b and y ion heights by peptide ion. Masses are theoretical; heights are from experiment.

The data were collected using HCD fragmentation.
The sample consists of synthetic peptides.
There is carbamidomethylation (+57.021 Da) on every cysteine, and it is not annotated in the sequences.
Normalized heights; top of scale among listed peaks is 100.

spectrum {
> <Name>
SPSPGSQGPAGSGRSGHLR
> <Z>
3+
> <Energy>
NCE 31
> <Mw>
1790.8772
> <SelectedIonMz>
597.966
[175.119, 5] <y1>
[185.092, 28] <b2>
[272.124, 8] <b3>
[547.794, 7] <y11 2+>
[576.305, 30] <y12 2+>
[640.334, 12] <y13 2+>
[683.850, 15] <y14 2+>
[712.361, 31] <y15 2+>
[760.887, 100] <y16 2+>
[804.404, 53] <y17 2+>
[809.390, 2] <b18 2+>
}

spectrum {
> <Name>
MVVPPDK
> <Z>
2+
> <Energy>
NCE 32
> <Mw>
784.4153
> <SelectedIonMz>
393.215
[147.113, 6] <y1>
[228.626, 4] <y4 2+>
[231.116, 30] <b2>
[262.140, 5] <y2>
[330.185, 1] <b3>
[359.193, 28] <y3>
[456.245, 100] <y4>
[555.314, 17] <y5>
[654.382, 3] <y6>
}

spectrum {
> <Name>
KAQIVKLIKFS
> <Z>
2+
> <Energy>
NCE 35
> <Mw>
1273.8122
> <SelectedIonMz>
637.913
[106.050, 14] <y1>
[200.139, 91] <b2>
[253.118, 83] <y2>
[328.198, 43] <b3>
[381.213, 100] <y3>
[391.268, 23] <b7 2+>
[441.282, 46] <b4>
[447.810, 7] <b8 2+>
[494.297, 12] <y4>
[511.858, 50] <b9 2+>
[538.347, 5] <y9 2+>
[540.350, 61] <b5>
[573.866, 8] <y10 2+>
[585.392, 53] <b10 2+>
[607.381, 8] <y5>
[668.445, 29] <b6>
[735.476, 18] <y6>
[781.529, 58] <b7>
[834.545, 17] <y7>
[894.614, 71] <b8>
[947.629, 8] <y8>
[1022.708, 4] <b9>
}

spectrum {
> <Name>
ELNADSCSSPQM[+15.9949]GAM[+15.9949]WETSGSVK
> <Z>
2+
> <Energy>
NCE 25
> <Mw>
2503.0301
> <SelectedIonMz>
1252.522
[477.267, 11] <y5>
[578.314, 25] <y6>
[707.357, 17] <y7>
[790.304, 6] <b7>
[893.436, 25] <y8>
[964.368, 28] <b9>
[981.406, 18] <y18 2+>
[1038.919, 8] <y19 2+>
[1040.472, 26] <y9>
[1074.438, 20] <y20 2+>
[1131.459, 24] <y21 2+>
[1168.530, 33] <y11>
[1315.566, 9] <y12>
[1540.677, 100] <y14>
[1627.709, 26] <y15>
[1714.741, 20] <y16>
}

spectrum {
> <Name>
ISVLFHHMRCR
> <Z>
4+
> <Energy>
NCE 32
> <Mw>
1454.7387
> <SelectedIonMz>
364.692
[175.119, 54] <y1>
[201.123, 11] <b2>
[299.475, 8] <y6 3+>
[335.150, 6] <y2>
[380.179, 20] <y5 2+>
[448.708, 49] <y6 2+>
[522.242, 77] <y7 2+>
[578.784, 100] <y8 2+>
[622.291, 4] <y4>
[628.319, 5] <y9 2+>
[759.350, 4] <y5>
}

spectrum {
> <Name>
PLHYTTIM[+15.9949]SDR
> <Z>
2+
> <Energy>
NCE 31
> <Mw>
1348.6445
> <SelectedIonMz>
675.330
[175.119, 19] <y1>
[211.144, 6] <b2>
[348.203, 38] <b3>
[511.266, 9] <b4>
[524.213, 6] <y4>
[570.261, 100] <y9 2+>
[612.314, 4] <b5>
[626.803, 15] <y10 2+>
[637.297, 5] <y5>
[713.362, 13] <b6>
[738.345, 13] <y6>
[839.393, 48] <y7>
[1002.456, 84] <y8>
[1139.515, 11] <y9>
[1175.540, 2] <b10>
[1252.599, 2] <y10>
}